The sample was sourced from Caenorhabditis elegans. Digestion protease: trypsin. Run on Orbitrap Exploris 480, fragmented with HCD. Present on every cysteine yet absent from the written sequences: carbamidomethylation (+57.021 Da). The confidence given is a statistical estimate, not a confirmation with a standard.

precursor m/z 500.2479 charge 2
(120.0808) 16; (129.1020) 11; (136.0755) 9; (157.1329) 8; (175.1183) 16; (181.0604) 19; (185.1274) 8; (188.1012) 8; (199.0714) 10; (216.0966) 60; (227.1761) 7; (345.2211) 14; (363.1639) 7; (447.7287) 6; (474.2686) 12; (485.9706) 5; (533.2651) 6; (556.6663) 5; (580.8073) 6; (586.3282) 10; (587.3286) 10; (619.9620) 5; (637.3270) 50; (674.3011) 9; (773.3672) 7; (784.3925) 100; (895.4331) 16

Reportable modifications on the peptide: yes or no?
Modifications to report: none.

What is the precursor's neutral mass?
998.481 Da, found by subtracting 1.00728 from the m/z and multiplying the difference by 2.

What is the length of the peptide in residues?
It has 8 residues.

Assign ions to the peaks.
175.1183 = y1; 345.2211 = y3; 474.2686 = y4; 637.3270 = y5; 784.3925 = y6; 216.0966 = b2; 363.1639 = b3; 895.4331 = y7-NH3; 447.7287 = y7-H2O(2+); 199.0714 = b2-NH3; 188.1012 = a2; 120.0808 = imm F; 136.0755 = imm Y

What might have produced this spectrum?
SQFYEAVR - 99%